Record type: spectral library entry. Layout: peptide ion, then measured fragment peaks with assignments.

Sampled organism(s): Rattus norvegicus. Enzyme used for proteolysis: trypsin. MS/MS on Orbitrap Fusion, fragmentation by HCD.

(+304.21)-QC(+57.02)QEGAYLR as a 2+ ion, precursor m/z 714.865
136.08;37 <imm(Y)>
147.08;7
153.07;7
156.11;9
157.06;13
158.09;14 <y1-NH3>
159.08;14
175.07;12
175.12;75 <y1>
177.09;10
178.06;8
212.40;100
224.10;10
226.08;9
228.10;16
230.17;23
232.08;9
232.18;7
233.18;11
242.11;10
248.07;13
248.19;7
249.16;14
271.18;20 <y2-NH3>
272.07;7
277.15;8
288.20;11 <y2>
289.10;14
292.13;10 <internal GAY>
301.57;12
303.18;53
305.21;53 <cleaved tag>
315.13;10 <internal QEG>
317.09;9
322.24;17
323.22;48
338.20;11
338.70;92
368.16;7
373.21;19
382.22;9
392.25;10
405.28;10 <a1>
414.73;100
418.14;13 <internal C(+57.02)QE>
423.74;17
433.27;46 <b1>
434.24;11 <y3-NH3>
436.25;15
451.27;10 <y3>
451.32;9
459.25;24
506.29;43
522.30;8 <y4>
529.17;7
565.83;9
577.36;11
579.32;75 <y5>
593.30;19 <b2>
604.35;7
605.36;98
648.35;9
668.05;7
676.39;63
682.40;8
682.73;12
683.06;9
708.37;8 <y6>
721.36;13 <b3>
745.42;21
763.43;18
836.43;8 <y7>
840.47;7
846.46;19
850.40;10 <b4>
861.98;7
862.48;17
864.47;16
907.42;25 <b5>
907.51;7
917.50;11
935.01;8
935.51;11
943.52;11
946.03;15
950.47;7 <a6>
978.46;30 <b6>
996.46;27 <y8>
1006.55;10
1141.52;8 <b7>
1158.64;8
1250.56;8
1251.56;20
1255.58;12
1256.58;26
1267.59;24
1268.59;68
1271.59;30
1272.60;55
1273.60;91
Match probability: 99%

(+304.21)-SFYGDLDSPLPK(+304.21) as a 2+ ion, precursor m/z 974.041
120.08;2 <imm(F)>
136.08;2 <imm(Y)>
173.15;1
183.15;2 <internal PL-CO>
185.09;1 <internal SP>
211.14;1 <internal PL>
230.17;10
232.18;2
233.18;4
244.17;1
305.21;13 <cleaved tag>
319.21;3
336.12;1 <internal YGD>
362.24;2
364.25;4 <a1>
370.21;1
374.24;3
376.23;2
387.24;1
388.23;1
388.29;8
391.24;1
392.25;20 <b1>
394.25;2
406.26;1
418.30;1
451.32;14 <y1>
461.30;1
511.32;7 <a2>
521.30;4 <b2-H2O>
539.31;12 <b2>
547.37;3
548.37;100 <y2>
661.46;3 <y3>
674.38;6 <a3>
702.38;9 <b3>
725.18;1
758.51;9 <y4>
759.40;4 <b4>
827.53;1 <y5-H2O>
845.54;7 <y5>
852.48;1
874.43;28 <b5>
960.57;1 <y6>
987.51;4 <b6>
1073.65;1 <y7>
1084.53;2 <b7-H2O>
1102.54;16 <b7>
1161.58;1 <a8>
1171.56;4 <b8-H2O>
1189.57;6 <b8>
1268.61;2 <b9-H2O>
1286.62;2 <b9>
1371.71;2 <a10>
1399.71;3 <b10>
Match probability: 99%

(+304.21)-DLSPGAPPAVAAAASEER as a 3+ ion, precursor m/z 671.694
120.08;12
136.08;20
136.11;6
138.98;7
141.10;37 <internal AP-CO>
143.08;6 <internal AA>
155.08;34 <internal PG>
158.09;13 <y1-NH3>
159.09;8
166.05;7
167.12;6 <internal PP-CO>
169.10;78 <internal AP>
173.23;6
175.12;81 <y1>
179.17;6
181.90;6
183.15;7
188.51;6
189.46;5
190.63;6
190.89;5
195.11;33 <internal PP>
197.13;7
198.12;7
199.11;7
213.09;10
214.12;10 <internal AAA>
226.12;23 <internal PGA>
227.10;8
227.93;6
230.17;31
233.18;7
235.12;11
238.16;7
240.17;6
245.15;12
248.48;6
266.15;52 <internal APP>
266.88;5
267.11;6
268.17;35 <internal PAV>
287.14;7 <y2-NH3>
304.16;39 <y2>
305.21;49 <cleaved tag>
322.24;13
323.23;11
336.21;12
337.22;24
339.20;14 <internal PAVA>
365.22;27 <internal PPAV>
366.13;6
388.29;13
392.25;38 <a1>
420.24;90 <b1>
423.22;9
433.27;47
436.26;12 <internal PPAVA>
451.32;52
464.29;6
479.19;6
505.33;9 <a2>
518.36;11
533.33;48 <b2>
543.07;8
546.36;26
548.37;7
591.28;12 <y5>
602.35;38 <b3-H2O>
602.38;7
620.36;100 <b3>
633.23;7
635.41;10
662.31;36 <y6>
669.49;6
733.35;35 <y7>
774.43;59 <b5>
804.39;66 <y8>
817.47;30 <a6>
845.47;53 <b6>
857.47;10
890.08;6
903.45;54 <y9>
906.47;8
974.49;32 <y10>
975.49;32 <y10 13C>
1071.55;71 <y11>
1168.60;9 <y12>
1169.61;19
1183.66;6
1220.29;7
1707.86;6
1840.94;7
1972.24;7
Match probability: 99%